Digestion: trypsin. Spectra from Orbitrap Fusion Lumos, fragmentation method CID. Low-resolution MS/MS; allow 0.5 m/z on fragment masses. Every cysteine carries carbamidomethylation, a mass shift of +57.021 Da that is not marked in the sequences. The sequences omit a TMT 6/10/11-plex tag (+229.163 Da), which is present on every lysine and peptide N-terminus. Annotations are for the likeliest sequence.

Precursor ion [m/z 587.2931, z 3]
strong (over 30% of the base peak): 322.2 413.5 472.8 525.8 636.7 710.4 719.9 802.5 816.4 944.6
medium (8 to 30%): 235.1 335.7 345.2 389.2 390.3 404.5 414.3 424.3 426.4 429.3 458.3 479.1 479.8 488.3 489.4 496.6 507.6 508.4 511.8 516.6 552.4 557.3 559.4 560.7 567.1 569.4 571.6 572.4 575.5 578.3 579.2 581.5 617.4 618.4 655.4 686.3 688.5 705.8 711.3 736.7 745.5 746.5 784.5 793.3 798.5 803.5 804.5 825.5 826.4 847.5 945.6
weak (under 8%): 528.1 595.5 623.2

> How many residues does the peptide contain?
12 residues long.

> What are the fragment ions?
y2 at 322.2 | b1 at 345.2 | y6^2 at 424.3 | b2 at 458.3 | y7^2 or y11^3 at 472.8 | b7^2 at 525.8 | a3 at 559.4 | b3-18 at 569.4 | y4 at 579.2 | precursor-18^3 at 581.5 | b9^2 at 655.4 | b4 at 688.5 | y5 at 710.4 | y5+i at 711.3 | b10^2 at 719.9 | b11-18^2 at 784.5 | b11^2 at 793.3 | b5-18 at 798.5 | b5 at 816.4 | y6 at 847.5 | y7 at 944.6 | y7+i at 945.6

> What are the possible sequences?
{"DLETQPHMQEFR": 0.99}

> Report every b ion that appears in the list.
b1, b2, b4, b5, b7, b9, b10 and b11.

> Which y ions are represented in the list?
y2, y4, y5, y6 and y7.

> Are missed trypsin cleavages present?
Count: 0.